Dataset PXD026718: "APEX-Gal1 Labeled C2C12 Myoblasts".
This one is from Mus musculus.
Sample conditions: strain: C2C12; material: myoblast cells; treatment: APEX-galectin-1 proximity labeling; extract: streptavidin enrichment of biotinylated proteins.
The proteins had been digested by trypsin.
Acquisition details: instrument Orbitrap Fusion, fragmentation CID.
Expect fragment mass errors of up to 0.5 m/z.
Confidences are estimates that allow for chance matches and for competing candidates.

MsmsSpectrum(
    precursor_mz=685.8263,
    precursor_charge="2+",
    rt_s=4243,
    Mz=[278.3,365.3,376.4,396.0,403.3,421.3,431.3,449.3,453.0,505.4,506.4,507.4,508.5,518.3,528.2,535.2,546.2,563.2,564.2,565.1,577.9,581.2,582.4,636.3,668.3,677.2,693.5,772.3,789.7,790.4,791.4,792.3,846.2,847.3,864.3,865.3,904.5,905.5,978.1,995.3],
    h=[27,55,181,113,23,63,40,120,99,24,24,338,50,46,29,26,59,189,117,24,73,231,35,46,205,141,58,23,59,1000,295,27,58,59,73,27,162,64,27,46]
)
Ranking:
- ESSYNPGEMK[TMT6plex]: 0.99
Modified residues: a TMT 6/10/11-plex tag on K10; Calculated mass: 1369.6387 Da; Error: -0.5 ppm; Share of listed intensity explained: 79%; Cleavages seen: 7 of 9; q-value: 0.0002; Protein match: Urokinase-type plasminogen activator (Plau, P06869); Residues: 246-255; Protein's organism: Mus musculus; Neutral mass: 1369.638 Da
Matched peaks: 376.4 y1 | 396.0 y5²⁺ | 449.3 b4-H2O | 453.0 y6²⁺ | 507.4 y2 | 508.5 y2 iso1 | 563.2 b5-H2O | 577.9 y8²⁺ | 581.2 b5 | 582.4 b5 iso1 | 636.3 y3 | 677.2 precursor-H2O²⁺ | 693.5 y4 | 790.4 y5 | 791.4 y5 iso1 | 846.2 b8-H2O | 847.3 b8-NH3 | 864.3 b8 | 865.3 b8 iso1 | 904.5 y6 | 905.5 y6 iso1 | 995.3 b9